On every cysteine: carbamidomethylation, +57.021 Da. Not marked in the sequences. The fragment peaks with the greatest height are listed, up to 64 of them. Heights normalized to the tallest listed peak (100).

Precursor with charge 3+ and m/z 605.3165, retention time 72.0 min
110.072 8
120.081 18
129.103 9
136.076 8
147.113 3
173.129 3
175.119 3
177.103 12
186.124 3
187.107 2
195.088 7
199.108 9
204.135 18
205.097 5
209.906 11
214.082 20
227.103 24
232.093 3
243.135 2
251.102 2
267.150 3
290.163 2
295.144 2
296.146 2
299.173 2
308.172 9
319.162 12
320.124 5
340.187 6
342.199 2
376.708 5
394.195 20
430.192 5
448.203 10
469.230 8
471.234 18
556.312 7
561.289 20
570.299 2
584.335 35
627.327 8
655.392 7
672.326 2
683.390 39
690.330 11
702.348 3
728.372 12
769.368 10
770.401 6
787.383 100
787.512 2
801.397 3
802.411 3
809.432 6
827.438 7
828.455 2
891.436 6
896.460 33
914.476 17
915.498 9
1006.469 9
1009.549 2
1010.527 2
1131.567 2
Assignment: HGIYLVSGSIPELEDGK (very high, 99%)
Formula: C81H128N20O27
Calculated monoisotopic mass: 1812.9258 Da
Matched intensity: 73%
Backbone bonds with an ion: 13 of 16
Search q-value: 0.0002
Source protein: Carbon-nitrogen hydrolase (CD630_04870, Q188T2)
Location: 76-92
Order taken from the database: H1-G2, L5-V6, S7-G8
Peak labels:
110.072,imm. H
129.103,y1-H2O+
136.076,imm. Y
147.113,y1+
186.124,y2-H2O+
187.107,y2-NH3+
195.088,b2+
199.108,int PE-CO
204.135,y2+
214.082,int SGS-H2O
227.103,int PE
232.093,int SGS
243.135,int EL
290.163,b3-H2O+
308.172,b3+
319.162,y3+
340.187,int IPE
342.199,b6++
376.708,b7-H2O++
394.195,y7++
430.192,y4-H2O+
448.203,y4+
469.230,int PELE
471.234,b4+
561.289,y5+
627.327,b12++
655.392,a6+
672.326,y6-H2O+
683.390,b6+
690.330,y6+
769.368,y7-H2O+
787.383,y7+
809.432,b8-H2O+
827.438,b8+
896.460,b9-H2O+
914.476,b9+
1009.549,b10-H2O+

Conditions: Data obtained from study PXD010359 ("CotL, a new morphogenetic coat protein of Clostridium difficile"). Species of origin: Clostridioides difficile 630. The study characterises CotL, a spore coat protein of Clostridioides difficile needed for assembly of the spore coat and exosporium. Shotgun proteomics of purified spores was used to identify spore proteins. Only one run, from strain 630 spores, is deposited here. Recorded for this sample: strain: 630; material: spores; extract: total spore proteins, urea 8 M. Enzyme: trypsin. The instrument was Q Exactive HF, and the fragmentation method was HCD.